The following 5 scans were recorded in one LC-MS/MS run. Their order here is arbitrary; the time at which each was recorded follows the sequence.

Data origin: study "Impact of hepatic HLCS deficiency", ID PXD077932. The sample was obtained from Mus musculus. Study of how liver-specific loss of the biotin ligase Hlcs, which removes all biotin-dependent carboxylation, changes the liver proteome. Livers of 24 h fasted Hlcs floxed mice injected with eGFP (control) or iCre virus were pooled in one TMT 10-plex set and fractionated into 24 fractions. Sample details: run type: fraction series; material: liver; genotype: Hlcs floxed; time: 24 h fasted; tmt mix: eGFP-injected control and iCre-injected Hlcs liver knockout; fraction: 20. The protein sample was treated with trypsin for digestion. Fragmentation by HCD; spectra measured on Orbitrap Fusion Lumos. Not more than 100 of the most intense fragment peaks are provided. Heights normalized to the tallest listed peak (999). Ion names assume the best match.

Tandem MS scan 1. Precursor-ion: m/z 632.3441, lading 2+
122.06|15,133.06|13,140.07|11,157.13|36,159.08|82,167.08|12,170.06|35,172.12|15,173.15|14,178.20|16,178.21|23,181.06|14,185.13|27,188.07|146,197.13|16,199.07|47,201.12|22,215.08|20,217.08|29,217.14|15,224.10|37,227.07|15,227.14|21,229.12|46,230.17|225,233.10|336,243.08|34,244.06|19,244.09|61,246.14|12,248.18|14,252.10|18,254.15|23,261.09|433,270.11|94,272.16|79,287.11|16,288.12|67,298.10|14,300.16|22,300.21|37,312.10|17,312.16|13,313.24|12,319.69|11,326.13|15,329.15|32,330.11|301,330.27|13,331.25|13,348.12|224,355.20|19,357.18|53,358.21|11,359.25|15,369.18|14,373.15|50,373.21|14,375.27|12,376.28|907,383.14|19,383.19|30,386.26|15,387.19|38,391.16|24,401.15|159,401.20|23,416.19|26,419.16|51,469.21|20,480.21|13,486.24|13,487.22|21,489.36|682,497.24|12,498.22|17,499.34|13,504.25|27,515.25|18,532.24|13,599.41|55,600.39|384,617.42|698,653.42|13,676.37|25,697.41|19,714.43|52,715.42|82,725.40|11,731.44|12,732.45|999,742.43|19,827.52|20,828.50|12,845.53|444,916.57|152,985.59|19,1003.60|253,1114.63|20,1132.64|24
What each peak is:
* 376.28 = y1
* 489.36 = y2
* 617.42 = y3
* 732.45 = y4
* 845.53 = y5
* 916.57 = y6
* 1003.60 = y7
* 1132.64 = y8
* 261.09 = b2
* 348.12 = b3
* 419.16 = b4
* 532.24 = b5
* 359.25 = y1-NH3
* 599.41 = y3-H2O
* 600.39 = y3-NH3
* 714.43 = y4-H2O
* 715.42 = y4-NH3
* 358.21 = y4-NH3^2
* 827.52 = y5-H2O
* 828.50 = y5-NH3
* 985.59 = y7-H2O
* 1114.63 = y8-H2O
* 243.08 = b2-H2O
* 330.11 = b3-H2O
* 401.15 = b4-H2O
* 233.10 = a2
* 391.16 = a4
* 504.25 = a5
* 157.13 = internal AL-CO
* 159.08 = internal SA
* 185.13 = internal AL
* 199.07 = internal ES-H2O
* 201.12 = internal LD-CO
* 217.08 = internal ES
* 229.12 = internal LD
* 244.09 = internal DQ
* 254.15 = internal SAL-H2O
* 270.11 = internal ESA-H2O
* 272.16 = internal SAL
* 288.12 = internal ESA
* 300.16 = internal ALD
* 357.18 = internal LDQ
* 387.19 = internal SALD
* 401.20 = internal ESAL
* 230.17 = whole tag
Plausible peptides:
1. MESALDQLK(+229.16) - 99%
RT: 53.0 min

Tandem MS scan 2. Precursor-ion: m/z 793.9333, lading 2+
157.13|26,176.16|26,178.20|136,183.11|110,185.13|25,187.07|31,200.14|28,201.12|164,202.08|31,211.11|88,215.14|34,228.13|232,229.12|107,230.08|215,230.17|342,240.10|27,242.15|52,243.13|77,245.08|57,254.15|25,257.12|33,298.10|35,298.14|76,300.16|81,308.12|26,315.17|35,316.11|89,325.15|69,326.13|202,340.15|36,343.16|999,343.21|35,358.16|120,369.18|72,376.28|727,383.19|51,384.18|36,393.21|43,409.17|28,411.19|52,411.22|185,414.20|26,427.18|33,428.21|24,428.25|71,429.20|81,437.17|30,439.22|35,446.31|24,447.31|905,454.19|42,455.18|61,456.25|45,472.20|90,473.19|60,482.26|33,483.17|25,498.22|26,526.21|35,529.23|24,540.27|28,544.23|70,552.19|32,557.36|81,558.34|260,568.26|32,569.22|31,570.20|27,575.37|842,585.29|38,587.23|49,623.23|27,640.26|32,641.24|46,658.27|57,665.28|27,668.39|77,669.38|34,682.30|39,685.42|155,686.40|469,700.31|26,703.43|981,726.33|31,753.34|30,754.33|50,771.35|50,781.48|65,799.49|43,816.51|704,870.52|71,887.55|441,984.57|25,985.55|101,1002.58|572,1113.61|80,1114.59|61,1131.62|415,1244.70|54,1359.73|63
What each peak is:
* 376.28 = y1
* 447.31 = y2
* 575.37 = y3
* 703.43 = y4
* 816.51 = y5
* 887.55 = y6
* 1002.58 = y7
* 1131.62 = y8
* 1244.70 = y9
* 1359.73 = y10
* 228.13 = b2
* 343.16 = b3
* 456.25 = b4
* 585.29 = b5
* 700.31 = b6
* 771.35 = b7
* 557.36 = y3-H2O
* 558.34 = y3-NH3
* 685.42 = y4-H2O
* 686.40 = y4-NH3
* 799.49 = y5-NH3
* 870.52 = y6-NH3
* 984.57 = y7-H2O
* 985.55 = y7-NH3
* 1113.61 = y8-H2O
* 1114.59 = y8-NH3
* 211.11 = b2-NH3
* 325.15 = b3-H2O
* 326.13 = b3-NH3
* 439.22 = b4-NH3
* 568.26 = b5-NH3
* 682.30 = b6-H2O
* 753.34 = b7-H2O
* 754.33 = b7-NH3
* 200.14 = a2
* 315.17 = a3
* 428.25 = a4
* 157.13 = internal AL-CO
* 185.13 = internal AL
* 187.07 = internal DA
* 201.12 = internal DL-CO
* 202.08 = internal ND-CO
* 215.14 = internal LE-CO
* 229.12 = internal DL
* 230.08 = internal ND
* 242.15 = internal LQ
* 243.13 = internal LE
* 245.08 = internal ED
* 257.12 = internal QQ
* 298.10 = internal EDA-H2O
* 300.16 = internal DAL
* 316.11 = internal EDA
* 340.15 = internal DLE-H2O
* 358.16 = internal DLE
* 428.21 = internal DALQ
* 429.20 = internal LEDA
* 472.20 = internal NDLE
* 473.19 = internal DLED
* 230.17 = whole tag
Plausible peptides:
1. LNDLEDALQQAK(+229.16) - 99%
RT: 59.3 min

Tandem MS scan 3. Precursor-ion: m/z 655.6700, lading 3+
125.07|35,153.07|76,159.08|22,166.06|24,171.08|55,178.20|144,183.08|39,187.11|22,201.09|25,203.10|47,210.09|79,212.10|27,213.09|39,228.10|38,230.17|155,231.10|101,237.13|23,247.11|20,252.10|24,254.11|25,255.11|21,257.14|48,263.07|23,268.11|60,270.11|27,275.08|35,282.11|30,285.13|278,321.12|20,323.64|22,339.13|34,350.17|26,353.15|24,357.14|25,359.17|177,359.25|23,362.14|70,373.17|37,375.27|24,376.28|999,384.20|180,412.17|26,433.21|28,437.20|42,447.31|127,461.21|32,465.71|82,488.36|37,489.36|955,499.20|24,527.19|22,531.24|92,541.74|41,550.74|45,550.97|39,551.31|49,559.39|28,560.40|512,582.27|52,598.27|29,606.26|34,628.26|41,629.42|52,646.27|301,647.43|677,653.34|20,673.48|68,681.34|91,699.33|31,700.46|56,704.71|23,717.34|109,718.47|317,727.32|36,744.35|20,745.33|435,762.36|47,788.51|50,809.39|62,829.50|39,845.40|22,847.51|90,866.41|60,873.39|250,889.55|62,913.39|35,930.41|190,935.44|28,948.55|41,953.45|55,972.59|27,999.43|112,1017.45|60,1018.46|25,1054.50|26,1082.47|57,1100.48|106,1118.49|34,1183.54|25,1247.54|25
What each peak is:
* 376.28 = y1
* 489.36 = y2
* 560.40 = y3
* 647.43 = y4
* 718.47 = y5
* 847.51 = y6
* 948.55 = y7
* 285.13 = b2
* 384.20 = b3
* 531.24 = b4
* 646.27 = b5
* 323.64 = b5^2
* 745.33 = b6
* 373.17 = b6^2
* 873.39 = b7
* 437.20 = b7^2
* 930.41 = b8
* 465.71 = b8^2
* 1017.45 = b9
* 1118.49 = b10
* 1247.54 = b11
* 359.25 = y1-NH3
* 629.42 = y4-H2O
* 700.46 = y5-H2O
* 829.50 = y6-H2O
* 582.27 = b5-CH4SO
* 628.26 = b5-H2O
* 681.34 = b6-CH4SO
* 727.32 = b6-H2O
* 809.39 = b7-CH4SO
* 866.41 = b8-CH4SO
* 913.39 = b8-NH3
* 953.45 = b9-CH4SO
* 999.43 = b9-H2O
* 1054.50 = b10-CH4SO
* 1100.48 = b10-H2O
* 550.74 = b10-H2O^2
* 1183.54 = b11-CH4SO
* 257.14 = a2
* 717.34 = a6
* 845.40 = a7
* 159.08 = internal AS
* 183.08 = internal EA-H2O
* 201.09 = internal EA
* 203.10 = internal TE-CO
* 213.09 = internal TE-H2O
* 231.10 = internal TE
* 237.13 = internal HV
* 247.11 = internal VM(+15.99)
* 263.07 = internal M(+15.99)D
* 362.14 = internal VM(+15.99)D
* 461.21 = internal VM(+15.99)DV
* 499.20 = internal HVM(+15.99)D
* 230.17 = whole tag
Plausible peptides:
1. FHVM(+15.99)DVQGSTEASAIK(+229.16) - 99%
RT: 44.9 min

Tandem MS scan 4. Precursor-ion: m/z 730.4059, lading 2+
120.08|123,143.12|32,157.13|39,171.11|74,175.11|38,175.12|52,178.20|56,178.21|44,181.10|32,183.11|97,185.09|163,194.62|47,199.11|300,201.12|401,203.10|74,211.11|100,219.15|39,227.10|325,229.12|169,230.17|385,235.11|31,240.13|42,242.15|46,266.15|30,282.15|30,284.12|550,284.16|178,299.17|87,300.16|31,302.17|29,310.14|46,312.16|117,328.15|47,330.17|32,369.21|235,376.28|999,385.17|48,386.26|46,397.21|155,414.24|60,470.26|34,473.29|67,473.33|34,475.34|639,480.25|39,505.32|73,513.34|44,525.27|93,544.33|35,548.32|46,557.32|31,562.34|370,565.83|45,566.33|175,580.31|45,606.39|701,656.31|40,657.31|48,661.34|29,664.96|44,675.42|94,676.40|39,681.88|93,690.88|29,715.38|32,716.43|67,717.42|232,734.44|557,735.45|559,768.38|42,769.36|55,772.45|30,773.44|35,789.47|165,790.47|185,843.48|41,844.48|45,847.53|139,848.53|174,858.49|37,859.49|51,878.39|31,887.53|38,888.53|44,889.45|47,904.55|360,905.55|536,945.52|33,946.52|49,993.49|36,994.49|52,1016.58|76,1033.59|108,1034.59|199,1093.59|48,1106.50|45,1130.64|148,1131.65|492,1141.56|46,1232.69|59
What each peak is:
* 376.28 = y1
* 475.34 = y2
* 606.39 = y3
* 734.44 = y4
* 847.53 = y5
* 904.55 = y6
* 1033.59 = y7
* 1130.64 = y8
* 565.83 = y8^2
* 229.12 = b2
* 330.17 = b3
* 716.43 = y4-H2O
* 717.42 = y4-NH3
* 887.53 = y6-NH3
* 211.11 = b2-H2O
* 312.16 = b3-H2O
* 201.12 = a2
* 302.17 = a3
* 282.15 = internal EGL-H2O
* 284.12 = internal PEG
* 299.17 = internal GLQ
* 300.16 = internal EGL
* 310.14 = internal TPE-H2O
* 328.15 = internal TPE
* 385.17 = internal TPEG
* 397.21 = internal PEGL
* 525.27 = internal PEGLQ
* 656.31 = internal PEGLQM
* 230.17 = whole tag
Plausible peptides:
1. EVTPEGLQMVK(+229.16) - 99%
RT: 54.7 min

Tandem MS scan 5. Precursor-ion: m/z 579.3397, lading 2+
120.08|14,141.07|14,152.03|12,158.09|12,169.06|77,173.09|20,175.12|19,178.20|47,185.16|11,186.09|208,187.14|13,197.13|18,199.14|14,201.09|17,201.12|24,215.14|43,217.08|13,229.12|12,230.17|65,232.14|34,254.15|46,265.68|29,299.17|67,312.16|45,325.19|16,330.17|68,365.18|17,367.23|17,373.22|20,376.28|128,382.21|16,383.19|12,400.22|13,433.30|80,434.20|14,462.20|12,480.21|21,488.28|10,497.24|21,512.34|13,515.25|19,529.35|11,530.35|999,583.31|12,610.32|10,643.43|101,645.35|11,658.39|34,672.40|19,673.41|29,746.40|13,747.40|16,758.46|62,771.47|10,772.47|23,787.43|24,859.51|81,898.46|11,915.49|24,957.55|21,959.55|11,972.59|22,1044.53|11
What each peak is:
* 376.28 = y1
* 433.30 = y2
* 530.35 = y3
* 643.43 = y4
* 758.46 = y5
* 859.51 = y6
* 972.59 = y7
* 186.09 = b2
* 299.17 = b3
* 400.22 = b4
* 515.25 = b5
* 512.34 = y3-H2O
* 169.06 = b2-NH3
* 382.21 = b4-H2O
* 383.19 = b4-NH3
* 497.24 = b5-H2O
* 610.32 = b6-H2O
* 158.09 = a2
* 187.14 = internal LT-CO
* 197.13 = internal LT-H2O
* 201.12 = internal DI-CO
* 215.14 = internal LT
* 217.08 = internal TD
* 229.12 = internal DI
* 312.16 = internal LTD-H2O
* 330.17 = internal LTD
* 230.17 = whole tag
Plausible peptides:
1. GQLTDIPGK(+229.16) - 99%
RT: 43.8 min